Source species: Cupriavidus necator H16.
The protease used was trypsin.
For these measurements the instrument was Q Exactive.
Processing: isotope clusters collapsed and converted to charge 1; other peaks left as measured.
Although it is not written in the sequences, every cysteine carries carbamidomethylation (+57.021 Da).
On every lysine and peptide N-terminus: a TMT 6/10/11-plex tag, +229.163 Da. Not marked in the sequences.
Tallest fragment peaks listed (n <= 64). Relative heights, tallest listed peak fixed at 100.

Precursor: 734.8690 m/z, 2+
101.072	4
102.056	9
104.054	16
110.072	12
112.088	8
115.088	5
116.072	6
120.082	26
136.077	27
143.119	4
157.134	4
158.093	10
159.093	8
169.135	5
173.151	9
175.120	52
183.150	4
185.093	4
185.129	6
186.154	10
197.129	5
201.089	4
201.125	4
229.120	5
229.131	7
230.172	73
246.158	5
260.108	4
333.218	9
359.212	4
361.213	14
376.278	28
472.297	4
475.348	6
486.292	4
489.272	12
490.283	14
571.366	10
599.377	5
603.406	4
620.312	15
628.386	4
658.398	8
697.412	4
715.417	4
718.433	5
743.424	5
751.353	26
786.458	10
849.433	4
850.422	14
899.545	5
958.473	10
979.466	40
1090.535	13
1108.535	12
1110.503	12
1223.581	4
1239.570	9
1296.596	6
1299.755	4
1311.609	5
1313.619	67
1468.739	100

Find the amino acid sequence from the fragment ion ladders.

Taking the precursor at m/z 734.8690 with its charge of 2+, we get a neutral mass of 1467.723 Da.

y ladder as read from the C-terminus, with water plus a proton (19.018) as the base:
y1 175.120: +156.102 = R
y2 246.158: +71.038 = A
y4 490.283: +244.125 = perhaps F + P, or L/I + M (order unknown)
y(n) 849.433: +359.150 = residues not identified by this step
y(n) 1108.535: +259.102 = perhaps C(+57.02) + V, or M + Q (order unknown)
Mass difference, last y ion to MH+: 360.20 = M with the terminal +229.16

b ions in order from the N-terminus, measured from a proton (1.007):
b1 361.213: +360.206 = M with the terminal +229.16
b2 489.272: +128.059 = Q
b3 620.312: +131.040 = M
b4 751.353: +131.041 = M
b5 850.422: +99.069 = V
b6 979.466: +129.044 = E
b7 1110.503: +131.037 = M
b8 1223.581: +113.078 = L/I
Subtract the last b ion from the whole peptide (MH+, less water): 227.14 = perhaps A + R, or L/I + N, or Q + V (order unknown)

The peptide assignment is MQMMVEMLAR, for which the calculated mass is 1467.727 Da. Note that the steps do not separate L from I.

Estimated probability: 0.99
Fragment matches: y1 = 175.120, y2 = 246.158, y4 = 490.283, y7 = 849.433, y9 = 1108.535, b1 = 361.213, b2 = 489.272, b3 = 620.312, b4 = 751.353, b5 = 850.422, b6 = 979.466, b7 = 1110.503, b8 = 1223.581, y1-NH3 = 158.093, y2-NH3 = 229.131, y9-H2O = 1090.535, a1 = 333.218, precursor = 1468.739, imm. Q = 101.072, imm. E = 102.056, imm. M = 104.054, imm. R-NH3 = 112.088, cleaved tag = 230.172